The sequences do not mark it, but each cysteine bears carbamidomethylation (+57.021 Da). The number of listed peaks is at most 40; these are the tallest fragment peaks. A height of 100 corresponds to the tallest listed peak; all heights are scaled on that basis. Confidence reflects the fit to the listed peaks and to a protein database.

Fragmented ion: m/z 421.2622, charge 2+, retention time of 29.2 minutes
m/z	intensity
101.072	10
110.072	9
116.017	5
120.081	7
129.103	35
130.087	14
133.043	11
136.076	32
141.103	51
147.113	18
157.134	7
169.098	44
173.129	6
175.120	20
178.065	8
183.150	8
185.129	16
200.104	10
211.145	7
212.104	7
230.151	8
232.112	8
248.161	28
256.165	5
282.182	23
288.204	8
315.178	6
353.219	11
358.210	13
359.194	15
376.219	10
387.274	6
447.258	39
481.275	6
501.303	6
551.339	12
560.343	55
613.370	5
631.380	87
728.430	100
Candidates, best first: {"IPALAQTK": "99%"}
Elemental formula: C38H68N10O11
Precursor error: +3.5 ppm
Backbone bonds with an ion: 7 of 7
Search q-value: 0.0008
Protein: exo-alpha-sialidase (HMPREF9195_01908, A0AA87TG14)
Location: 293-300
Observed mass: 840.510 Da
Residues the ladder does not order: none
Assigned peaks:
147.113	y1
248.161	y2
376.219	y3
447.258	y4
560.343	y5
631.380	y6
728.430	y7
211.145	b2
282.182	b3
129.103	y1-H2O
130.087	y1-NH3
230.151	y2-H2O
358.210	y3-H2O
359.194	y3-NH3
613.370	y6-H2O
183.150	a2
141.103	internal-PA-CO
157.134	internal-AL-CO
169.098	internal-PA
185.129	internal-AL
200.104	internal-AQ
256.165	internal-ALA
353.219	internal-PALA
481.275	internal-PALAQ
101.072	imm(Q)

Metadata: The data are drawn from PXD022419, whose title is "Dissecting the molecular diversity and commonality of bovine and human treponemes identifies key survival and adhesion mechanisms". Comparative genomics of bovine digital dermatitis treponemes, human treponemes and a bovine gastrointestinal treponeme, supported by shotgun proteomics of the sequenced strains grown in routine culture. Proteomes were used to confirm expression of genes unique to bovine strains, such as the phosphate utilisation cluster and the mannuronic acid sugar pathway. Conditions of this sample: organism: Treponema sp. T19; material: cell pellet. The proteins had been digested by trypsin. Recorded on Q Exactive.